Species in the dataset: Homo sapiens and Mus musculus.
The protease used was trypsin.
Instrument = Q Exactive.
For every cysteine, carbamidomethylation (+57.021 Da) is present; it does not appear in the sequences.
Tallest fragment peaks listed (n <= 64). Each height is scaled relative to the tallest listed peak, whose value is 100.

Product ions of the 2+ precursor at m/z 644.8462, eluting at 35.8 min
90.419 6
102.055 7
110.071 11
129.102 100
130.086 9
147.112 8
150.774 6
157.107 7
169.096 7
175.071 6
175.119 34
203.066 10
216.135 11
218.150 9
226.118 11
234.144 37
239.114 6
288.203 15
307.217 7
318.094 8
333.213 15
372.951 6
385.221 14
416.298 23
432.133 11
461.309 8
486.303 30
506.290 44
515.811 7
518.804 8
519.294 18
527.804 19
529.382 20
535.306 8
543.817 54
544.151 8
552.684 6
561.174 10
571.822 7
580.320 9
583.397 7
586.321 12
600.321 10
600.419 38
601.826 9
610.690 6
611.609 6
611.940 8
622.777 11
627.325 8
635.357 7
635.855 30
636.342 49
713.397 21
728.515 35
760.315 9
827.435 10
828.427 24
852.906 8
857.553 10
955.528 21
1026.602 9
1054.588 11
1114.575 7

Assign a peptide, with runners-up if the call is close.
SDDNEKALKIR
Confidence: 99%

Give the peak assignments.
543.817 -> y9++ | 600.419 -> y5 | 728.515 -> y6 | 175.119 -> y1 | 486.303 -> y8++ | 416.298 -> y3 | 529.382 -> y4 | 288.203 -> y2 | 432.133 -> b4 | 561.174 -> b5 | 203.066 -> b2 | 857.553 -> y7 | 760.315 -> b7 | 544.151 -> b5-NH3 | 535.306 -> y9-NH3++ | 318.094 -> b3 | 102.055 -> immonium E | 1114.575 -> b10 | 157.107 -> y1-H2O | 583.397 -> y5-NH3 | 175.071 -> a2
Probable co-eluting peptide: RIDTNLNKVSK, 2+, precursor 644.37. Ions: 147.112 -> y1 | 234.144 -> y2 | 333.213 -> y3 | 385.221 -> b3 | 461.309 -> y4 | 713.397 -> b6 | 827.435 -> b7 | 955.528 -> b8